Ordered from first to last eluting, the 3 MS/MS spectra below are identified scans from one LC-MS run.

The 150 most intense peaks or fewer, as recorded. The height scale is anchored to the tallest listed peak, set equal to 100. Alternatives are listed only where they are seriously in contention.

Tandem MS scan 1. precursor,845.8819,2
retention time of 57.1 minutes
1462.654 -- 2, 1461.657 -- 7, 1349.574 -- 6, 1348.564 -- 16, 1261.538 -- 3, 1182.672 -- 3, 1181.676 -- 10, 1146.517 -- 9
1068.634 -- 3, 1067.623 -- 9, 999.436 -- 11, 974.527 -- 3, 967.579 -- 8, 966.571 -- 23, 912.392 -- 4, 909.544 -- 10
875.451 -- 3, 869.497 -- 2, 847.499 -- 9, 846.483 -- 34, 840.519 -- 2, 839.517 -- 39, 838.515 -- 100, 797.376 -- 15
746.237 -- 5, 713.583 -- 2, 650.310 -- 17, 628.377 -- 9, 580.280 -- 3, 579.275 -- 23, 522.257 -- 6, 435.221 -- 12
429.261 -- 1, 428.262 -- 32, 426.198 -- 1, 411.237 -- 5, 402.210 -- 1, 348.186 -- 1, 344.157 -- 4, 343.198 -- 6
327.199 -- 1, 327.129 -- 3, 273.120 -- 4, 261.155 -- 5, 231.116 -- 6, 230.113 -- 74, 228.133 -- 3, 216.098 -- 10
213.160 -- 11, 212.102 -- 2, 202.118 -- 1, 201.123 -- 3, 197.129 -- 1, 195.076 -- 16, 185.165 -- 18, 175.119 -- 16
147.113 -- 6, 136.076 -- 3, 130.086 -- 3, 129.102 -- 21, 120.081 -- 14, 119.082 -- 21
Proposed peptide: TQLSDFSDFAGSSSNK (confident, 99%)
Molecular formula: C71H107N19O29 | Theoretical neutral mass: 1689.7482 Da
Assigned peaks:
| m/z | ion |
|---|---|
| 120.081 | imm F |
| 129.102 | y(1)-H2O |
| 130.086 | y(1)-NH3 |
| 147.113 | y(1) |
| 202.118 | a(2) |
| 212.102 | b(2)-H2O |
| 216.098 | AGS internal |
| 230.113 | b(2) |
| 231.116 | b(2) M+1 |
| 261.155 | y(2) |
| 343.198 | b(3) |
| 348.186 | y(3) |
| 435.221 | y(4) |
| 522.257 | y(5) |
| 579.275 | y(6) |
| 580.280 | y(6) M+1 |
| 650.310 | y(7) |
| 797.376 | y(8) |
| 912.392 | y(9) |
| 999.436 | y(10) |
| 1146.517 | y(11) |
| 1261.538 | y(12) |
| 1348.564 | y(13) |
| 1349.574 | y(13) M+1 |
| 1461.657 | y(14) |
| 1462.654 | y(14) M+1 |

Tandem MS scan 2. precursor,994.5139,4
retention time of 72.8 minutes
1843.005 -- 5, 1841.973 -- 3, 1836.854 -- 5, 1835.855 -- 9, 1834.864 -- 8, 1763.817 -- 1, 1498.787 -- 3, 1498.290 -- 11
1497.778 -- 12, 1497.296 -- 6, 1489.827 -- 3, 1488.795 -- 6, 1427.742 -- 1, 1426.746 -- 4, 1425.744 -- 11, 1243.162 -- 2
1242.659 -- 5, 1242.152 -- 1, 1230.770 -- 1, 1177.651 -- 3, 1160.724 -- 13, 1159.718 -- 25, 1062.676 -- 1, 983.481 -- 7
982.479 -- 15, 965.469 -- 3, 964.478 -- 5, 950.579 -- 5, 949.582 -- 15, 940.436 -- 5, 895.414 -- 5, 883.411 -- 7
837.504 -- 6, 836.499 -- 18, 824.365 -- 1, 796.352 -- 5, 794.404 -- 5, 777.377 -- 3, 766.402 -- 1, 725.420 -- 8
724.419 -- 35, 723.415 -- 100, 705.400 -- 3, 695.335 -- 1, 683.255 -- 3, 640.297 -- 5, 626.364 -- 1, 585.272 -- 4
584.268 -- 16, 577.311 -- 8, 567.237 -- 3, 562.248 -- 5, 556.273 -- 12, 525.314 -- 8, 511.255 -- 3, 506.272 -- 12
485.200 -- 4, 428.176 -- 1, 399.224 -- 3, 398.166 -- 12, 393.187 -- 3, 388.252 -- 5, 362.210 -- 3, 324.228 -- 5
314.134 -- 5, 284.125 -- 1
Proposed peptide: TSPLPESNGVPEGNIESNVVISHEEEAPILIPTHGIAK (fairly confident, 90%)
Molecular formula: C174H280N46O60 | Theoretical neutral mass: 3974.0273 Da
Assigned peaks:
| m/z | ion |
|---|---|
| 284.125 | PEG internal |
| 314.134 | PES internal |
| 324.228 | PIL internal |
| 362.210 | y(7)^2 |
| 388.252 | y(4) |
| 393.187 | PTHG internal |
| 398.166 | PEGN internal |
| 399.224 | b(4) |
| 428.176 | PESN internal |
| 485.200 | PESNG internal |
| 506.272 | PTHGI internal |
| 525.314 | y(5) |
| 577.311 | PTHGIA internal |
| 584.268 | PESNGV internal |
| 585.272 | PESNGV internal M+1 |
| 626.364 | y(6) |
| 640.297 | PEGNIE internal |
| 705.400 | y(7)-H2O |
| 723.415 | y(7) |
| 724.419 | y(7) M+1 |
| 725.420 | y(7) M+2 |
| 836.499 | y(8) |
| 837.504 | y(8) M+1 |
| 883.411 | b(9) |
| 949.582 | y(9) |
| 950.579 | y(9) M+1 |
| 964.478 | b(10)-H2O |
| 965.469 | b(10)-NH3 |
| 982.479 | b(10) |
| 983.481 | b(10) M+1 |
| 1062.676 | y(10) |
| 1159.718 | y(11) |
| 1160.724 | y(11) M+1 |
| 1177.651 | y(22)^2 |
| 1230.770 | y(12) |
| 1242.152 | y(23)^2 |
| 1488.795 | y(28)-NH3^2 |
| 1497.296 | y(28)^2 |
| 1841.973 | y(17) |

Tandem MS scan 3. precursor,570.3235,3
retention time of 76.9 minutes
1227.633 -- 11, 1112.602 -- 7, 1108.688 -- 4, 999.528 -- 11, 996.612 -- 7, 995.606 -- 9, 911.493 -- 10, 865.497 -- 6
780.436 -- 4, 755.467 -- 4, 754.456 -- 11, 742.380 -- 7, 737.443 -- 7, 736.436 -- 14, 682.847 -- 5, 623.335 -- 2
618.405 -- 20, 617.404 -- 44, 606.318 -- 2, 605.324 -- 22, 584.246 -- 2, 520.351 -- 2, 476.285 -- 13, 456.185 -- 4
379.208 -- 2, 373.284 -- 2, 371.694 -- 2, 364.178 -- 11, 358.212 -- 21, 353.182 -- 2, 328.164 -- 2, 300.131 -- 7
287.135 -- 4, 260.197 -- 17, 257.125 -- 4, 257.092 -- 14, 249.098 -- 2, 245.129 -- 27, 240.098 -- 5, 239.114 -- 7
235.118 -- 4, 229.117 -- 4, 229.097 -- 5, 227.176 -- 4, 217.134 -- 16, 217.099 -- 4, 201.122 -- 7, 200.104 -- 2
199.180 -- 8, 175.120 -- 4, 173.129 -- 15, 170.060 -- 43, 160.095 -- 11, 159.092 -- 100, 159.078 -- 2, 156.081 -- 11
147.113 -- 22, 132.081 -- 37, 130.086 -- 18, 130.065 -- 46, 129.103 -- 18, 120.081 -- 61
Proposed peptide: WSAQQLLQHPFILK (confident, 99%)
Molecular formula: C82H125N21O19 | Theoretical neutral mass: 1707.9461 Da
Assigned peaks:
| m/z | ion |
|---|---|
| 120.081 | imm F |
| 129.103 | y(1)-H2O |
| 130.086 | y(1)-NH3 |
| 147.113 | y(1) |
| 159.078 | SA internal |
| 159.092 | imm W |
| 160.095 | imm W M+1 |
| 199.180 | LL-CO internal |
| 200.104 | AQ internal |
| 217.134 | PF-CO internal |
| 227.176 | LL internal |
| 235.118 | HP internal |
| 245.129 | PF internal |
| 257.125 | QQ internal |
| 260.197 | y(2) |
| 287.135 | SAQ internal |
| 328.164 | AQQ internal |
| 358.212 | PFI internal |
| 373.284 | y(3) |
| 379.208 | LQH internal |
| 456.185 | b(4)-NH3 |
| 520.351 | y(4) |
| 584.246 | b(5)-NH3 |
| 617.404 | y(5) |
| 618.405 | y(5) M+1 |
| 754.456 | y(6) |
| 865.497 | y(7)-NH3 |
| 995.606 | y(8) |
| 996.612 | y(8) M+1 |
| 1108.688 | y(9) |

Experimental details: Organism: Arabidopsis thaliana. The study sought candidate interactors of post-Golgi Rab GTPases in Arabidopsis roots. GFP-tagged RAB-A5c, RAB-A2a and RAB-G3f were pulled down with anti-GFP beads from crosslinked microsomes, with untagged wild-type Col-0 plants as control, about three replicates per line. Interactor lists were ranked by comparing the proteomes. The sample: strain: Col-0; material: roots; treatment: naphthyl acetic acid; dose: 5 µM; time: 3 days after treatment (17 days growth); medium: 0.3x Murashige and Skoog, 1% sucrose, liquid; extract: anti-GFP co-immunoprecipitation of crosslinked microsomes. Protein cleavage by trypsin. Spectra were acquired on Q Exactive.